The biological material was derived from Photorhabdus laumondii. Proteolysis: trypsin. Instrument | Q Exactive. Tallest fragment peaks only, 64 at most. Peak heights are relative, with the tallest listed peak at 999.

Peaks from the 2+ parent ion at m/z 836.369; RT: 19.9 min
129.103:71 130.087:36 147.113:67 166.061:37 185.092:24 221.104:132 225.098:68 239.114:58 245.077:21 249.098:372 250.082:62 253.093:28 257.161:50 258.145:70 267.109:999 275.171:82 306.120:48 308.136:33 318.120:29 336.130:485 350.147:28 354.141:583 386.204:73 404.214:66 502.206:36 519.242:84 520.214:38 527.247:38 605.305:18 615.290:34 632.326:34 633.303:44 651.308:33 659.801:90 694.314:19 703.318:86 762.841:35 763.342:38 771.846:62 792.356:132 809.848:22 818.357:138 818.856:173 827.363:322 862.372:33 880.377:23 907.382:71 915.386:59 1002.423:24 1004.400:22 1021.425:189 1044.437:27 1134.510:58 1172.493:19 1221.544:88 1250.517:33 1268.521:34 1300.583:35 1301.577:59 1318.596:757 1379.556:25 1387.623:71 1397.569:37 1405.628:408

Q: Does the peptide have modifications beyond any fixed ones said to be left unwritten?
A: Modified: yes (carbamidomethylation on C9).

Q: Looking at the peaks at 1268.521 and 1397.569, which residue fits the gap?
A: Observed 129.048, residue mass 129.043, matched to glutamate (E).

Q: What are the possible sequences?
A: {"EHSPSINDC[+57.0215]LDEQK": 0.99}

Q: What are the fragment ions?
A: 147.113 y1+, 275.171 y2+, 404.214 y3+, 519.242 y4+, 632.326 y5+, 792.356 y6+, 907.382 y7+, 1021.425 y8+, 1134.510 y9+, 1221.544 y10+, 1318.596 y11+, 659.801 y11++, 1405.628 y12+, 703.318 y12++, 771.846 y13++, 267.109 b2+, 354.141 b3+, 651.308 b6+, 880.377 b8+, 1268.521 b11+, 1397.569 b12+, 129.103 y1-H2O+, 130.087 y1-NH3+, 257.161 y2-H2O+, 258.145 y2-NH3+, 386.204 y3-H2O+, 1004.400 y8-NH3+, 1300.583 y11-H2O+, 1301.577 y11-NH3+, 1387.623 y12-H2O+, 694.314 y12-H2O++, 762.841 y13-H2O++, 249.098 b2-H2O+, 336.130 b3-H2O+, 520.214 b5-H2O+, 633.303 b6-H2O+, 862.372 b8-H2O+, 1250.517 b11-H2O+, 1379.556 b12-H2O+, 239.114 a2+, 827.363 p-H2O++, 185.092 int. SP, 225.098 int. HS, 245.077 int. DE, 527.247 int. PSIND, 763.342 y13-H2O++ isotope

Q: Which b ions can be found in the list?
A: b2, b3, b6, b8, b11 and b12.

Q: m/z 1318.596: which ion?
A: Ion y11+ is the peak at m/z 1318.596: the last 11 residues (PSINDCLDEQK), charge 1+.

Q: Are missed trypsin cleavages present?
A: Zero missed sites.

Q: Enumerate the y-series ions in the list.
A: y1, y2, y3, y4, y5, y6, y7, y8, y9, y10, y11, y12 and y13.